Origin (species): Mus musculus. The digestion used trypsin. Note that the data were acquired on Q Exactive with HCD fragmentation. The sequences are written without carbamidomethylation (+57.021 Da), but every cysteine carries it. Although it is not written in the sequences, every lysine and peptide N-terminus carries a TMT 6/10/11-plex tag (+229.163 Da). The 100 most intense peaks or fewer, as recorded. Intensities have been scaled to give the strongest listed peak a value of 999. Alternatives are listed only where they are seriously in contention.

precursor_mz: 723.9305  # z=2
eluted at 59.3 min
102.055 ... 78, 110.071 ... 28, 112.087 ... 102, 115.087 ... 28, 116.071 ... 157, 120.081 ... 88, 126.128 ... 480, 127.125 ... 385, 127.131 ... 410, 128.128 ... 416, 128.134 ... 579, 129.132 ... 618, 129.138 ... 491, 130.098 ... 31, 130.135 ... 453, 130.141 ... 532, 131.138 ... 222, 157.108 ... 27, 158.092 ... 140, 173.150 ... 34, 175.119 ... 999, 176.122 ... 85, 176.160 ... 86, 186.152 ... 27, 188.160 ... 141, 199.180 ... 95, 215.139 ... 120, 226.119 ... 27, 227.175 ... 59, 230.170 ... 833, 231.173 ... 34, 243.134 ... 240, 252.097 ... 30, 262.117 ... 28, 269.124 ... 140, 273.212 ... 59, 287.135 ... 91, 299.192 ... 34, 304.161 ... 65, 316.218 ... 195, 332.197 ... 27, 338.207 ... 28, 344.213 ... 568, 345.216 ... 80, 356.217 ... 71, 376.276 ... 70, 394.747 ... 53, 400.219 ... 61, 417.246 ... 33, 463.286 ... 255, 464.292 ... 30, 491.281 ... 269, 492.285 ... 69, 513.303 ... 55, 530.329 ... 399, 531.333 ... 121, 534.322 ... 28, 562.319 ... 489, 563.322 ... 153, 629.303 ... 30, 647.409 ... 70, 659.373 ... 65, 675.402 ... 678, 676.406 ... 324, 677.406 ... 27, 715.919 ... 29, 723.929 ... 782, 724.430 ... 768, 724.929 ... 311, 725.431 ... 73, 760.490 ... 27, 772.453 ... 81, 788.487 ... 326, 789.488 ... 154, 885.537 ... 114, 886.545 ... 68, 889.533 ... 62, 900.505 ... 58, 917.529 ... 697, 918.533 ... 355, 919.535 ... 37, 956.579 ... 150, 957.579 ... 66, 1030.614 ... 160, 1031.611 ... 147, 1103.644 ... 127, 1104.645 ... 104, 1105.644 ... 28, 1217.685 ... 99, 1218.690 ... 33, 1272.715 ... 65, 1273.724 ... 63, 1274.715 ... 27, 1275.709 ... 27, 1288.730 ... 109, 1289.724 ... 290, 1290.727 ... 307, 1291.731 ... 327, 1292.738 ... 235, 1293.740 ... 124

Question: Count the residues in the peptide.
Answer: 10 residues long.

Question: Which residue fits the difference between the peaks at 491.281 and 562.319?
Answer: gap=71.038; residue=alanine (A); residue mass=71.037

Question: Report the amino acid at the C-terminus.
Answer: R = arginine.

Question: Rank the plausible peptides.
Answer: NFALLELLER (prob. 99%)

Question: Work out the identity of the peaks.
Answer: 175.119 is y1, 230.170 is cleaved tag, 723.929 is p(2+), 724.430 is p(2+) iso1, 917.529 is b6, 675.402 is b4, 129.132 is reporter, 128.134 is reporter, 344.213 is b1, 130.141 is reporter, 129.138 is reporter, 562.319 is b3, 126.128 is reporter, 130.135 is reporter, 128.128 is reporter, 127.131 is reporter, 530.329 is y4, 127.125 is reporter, 918.533 is b6 iso1, 788.487 is b5, 676.406 is b4 iso1, 724.929 is p(2+) iso2, 491.281 is b2, 463.286 is a2, 243.134 is internal LE, 131.138 is reporter, 316.218 is a1, 1030.614 is b7, 789.488 is b5 iso1, 563.322 is b3 iso1, 956.579 is y8, 1031.611 is b7 iso1, 158.092 is y1-17, 1103.644 is y9, 531.333 is y4 iso1, 215.139 is internal LE-28, 885.537 is y7, 1104.645 is y9 iso1, 112.087 is R-17 immonium, 199.180 is internal LL-28, 287.135 is y2-17, 120.081 is F immonium, 176.122 is y1 iso1, 772.453 is y6, 345.216 is b1 iso1, 102.055 is E immonium, 725.431 is p(2+) iso3, 356.217 is internal LLE, 647.409 is a4, 492.285 is b2 iso1, 886.545 is y7 iso1, 957.579 is y8 iso1, 659.373 is y5, 304.161 is y2, 889.533 is a6, 400.219 is y3-17, 227.175 is internal LL, 900.505 is b6-17, 513.303 is y4-17, 919.535 is b6 iso2, 231.173 is cleaved tag iso1, 417.246 is y3, 464.292 is a2 iso1, 534.322 is a3, 338.207 is internal LLE-18, 1105.644 is y9 iso2, 157.108 is y1-18, 677.406 is b4 iso2, 332.197 is internal FAL, 760.490 is a5

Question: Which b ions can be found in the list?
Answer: b1, b2, b3, b4, b5, b6 and b7.

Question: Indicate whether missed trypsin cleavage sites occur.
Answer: Missed sites: 0.